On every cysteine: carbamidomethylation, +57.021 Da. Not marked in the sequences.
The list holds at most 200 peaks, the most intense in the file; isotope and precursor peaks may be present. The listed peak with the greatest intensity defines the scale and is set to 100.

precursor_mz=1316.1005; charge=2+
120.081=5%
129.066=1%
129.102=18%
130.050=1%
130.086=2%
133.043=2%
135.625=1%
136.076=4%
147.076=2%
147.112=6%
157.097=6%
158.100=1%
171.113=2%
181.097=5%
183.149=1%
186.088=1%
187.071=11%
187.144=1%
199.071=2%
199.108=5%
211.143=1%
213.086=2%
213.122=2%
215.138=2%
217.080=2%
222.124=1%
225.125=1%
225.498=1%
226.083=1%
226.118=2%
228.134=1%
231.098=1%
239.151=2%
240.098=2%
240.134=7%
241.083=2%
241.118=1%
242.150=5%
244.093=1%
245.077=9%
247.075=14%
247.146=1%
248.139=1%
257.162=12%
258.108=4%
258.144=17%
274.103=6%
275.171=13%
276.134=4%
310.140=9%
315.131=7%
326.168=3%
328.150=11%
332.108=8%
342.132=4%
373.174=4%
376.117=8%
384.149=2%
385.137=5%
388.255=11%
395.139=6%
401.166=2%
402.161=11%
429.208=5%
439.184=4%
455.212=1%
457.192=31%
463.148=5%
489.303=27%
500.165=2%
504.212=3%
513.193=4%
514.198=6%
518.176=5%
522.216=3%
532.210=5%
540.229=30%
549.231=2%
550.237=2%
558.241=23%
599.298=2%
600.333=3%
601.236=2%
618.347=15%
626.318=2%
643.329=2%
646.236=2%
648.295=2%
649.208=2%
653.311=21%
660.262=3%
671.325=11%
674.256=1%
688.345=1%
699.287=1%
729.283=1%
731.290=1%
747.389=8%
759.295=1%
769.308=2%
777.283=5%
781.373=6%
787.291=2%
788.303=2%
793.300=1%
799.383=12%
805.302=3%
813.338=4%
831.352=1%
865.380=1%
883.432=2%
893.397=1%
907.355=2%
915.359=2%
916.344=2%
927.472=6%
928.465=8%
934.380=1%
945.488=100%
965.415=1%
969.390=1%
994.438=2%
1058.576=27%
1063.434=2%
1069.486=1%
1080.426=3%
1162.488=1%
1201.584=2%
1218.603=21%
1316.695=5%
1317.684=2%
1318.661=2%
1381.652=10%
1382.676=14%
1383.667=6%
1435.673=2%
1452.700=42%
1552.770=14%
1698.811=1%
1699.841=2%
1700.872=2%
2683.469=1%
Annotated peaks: 147.112 = y1, 275.171 = y2, 388.255 = y3, 489.303 = y4, 618.347 = y5, 747.389 = y6, 945.488 = y8, 1058.576 = y9, 1218.603 = y10, 1452.700 = y12, 157.097 = b2, 532.210 = b5, 805.302 = b8, 1080.426 = b10, 130.086 = y1-NH3, 257.162 = y2-H2O, 258.144 = y2-NH3, 600.333 = y5-H2O, 927.472 = y8-H2O, 928.465 = y8-NH3, 1201.584 = y10-NH3, 1435.673 = y12-NH3, 514.198 = b5-H2O, 787.291 = b8-H2O, 915.359 = b9-H2O, 916.344 = b9-NH3, 129.102 = a2, 504.212 = a5, 171.113 = int(VA), 181.097 = int(PT-H2O), 183.149 = int(LP-CO), 187.071 = int(GE), 187.144 = int(TI-CO), 199.071 = int(ES-H2O), 199.108 = int(PT), 211.143 = int(LP), 213.086 = int(TE-H2O), 215.138 = int(TI), 217.080 = int(ES), 231.098 = int(TE), 240.098 = int(EQ-H2O), 242.150 = int(IQ), 245.077 = int(DE), 247.075 = int(MD), 247.146 = int(FV), 248.139 = int(QF-CO), 258.108 = int(EQ), 274.103 = int(ESG), 276.134 = int(QF), 310.140 = int(PTE-H2O), 315.131 = int(GEQ), 328.150 = int(PTE), 332.108 = int(DES), 376.117 = int(MDE), 395.139 = int(AYC), 402.161 = int(SGEQ), 457.192 = int(PTEE), 463.148 = int(MDES), 558.241 = int(PTEET), 671.325 = int(PTEETI), 120.081 = Imm-F, 133.043 = Imm-C(cam), 136.076 = Imm-Y, 158.100 = b2 isotope
Candidate: GVMDESGEQFVAYCLPTEETIQK (99%)
Elemental formula: C113H175N27O41S2
Intensity explained: 70%
Bonds covered: 14 of 22
Order not fixed by the main ion series: G1-V2, M3-E5, S6-E8, Q9-F10, A12-Y13, P16-T17

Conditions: Species in the dataset: Spodoptera frugiperda and Trichoplusia ni. Sample conditions: strain: Sf21; material: cells; extract: tryptic peptides, high pH reversed-phase prefractionated; method: MaxQuant Andromeda peak list, HCD FTMS. Digestion: trypsin. Where isotope peaks gave a fragment's charge, it was converted to its singly charged m/z.